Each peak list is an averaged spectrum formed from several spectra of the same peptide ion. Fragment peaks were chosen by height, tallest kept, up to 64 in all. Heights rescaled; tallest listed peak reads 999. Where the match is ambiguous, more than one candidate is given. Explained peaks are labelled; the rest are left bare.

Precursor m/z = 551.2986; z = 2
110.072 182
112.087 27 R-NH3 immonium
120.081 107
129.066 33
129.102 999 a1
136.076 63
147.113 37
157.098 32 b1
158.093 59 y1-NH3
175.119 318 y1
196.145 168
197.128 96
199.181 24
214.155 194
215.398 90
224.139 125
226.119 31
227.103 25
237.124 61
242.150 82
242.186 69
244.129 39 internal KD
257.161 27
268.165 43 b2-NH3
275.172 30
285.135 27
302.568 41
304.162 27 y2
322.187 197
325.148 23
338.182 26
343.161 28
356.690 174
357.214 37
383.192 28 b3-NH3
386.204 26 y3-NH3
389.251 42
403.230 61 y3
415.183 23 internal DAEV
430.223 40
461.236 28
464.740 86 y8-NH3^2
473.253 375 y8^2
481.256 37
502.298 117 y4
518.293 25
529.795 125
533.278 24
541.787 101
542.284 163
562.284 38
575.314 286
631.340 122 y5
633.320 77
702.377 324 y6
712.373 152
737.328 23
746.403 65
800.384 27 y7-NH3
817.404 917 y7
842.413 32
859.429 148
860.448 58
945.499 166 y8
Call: [Carbamyl]-IKDAEVVER
ID confidence: 99%
Modified residues: carbamylation on the N-terminus
Chemical formula: C46H80N14O17
Theoretical neutral mass: 1100.5826 Da
Intensity explained: 52%
Stretches of unproven order: none

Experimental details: Species sampled: Escherichia coli. Fragmentation type: HCD.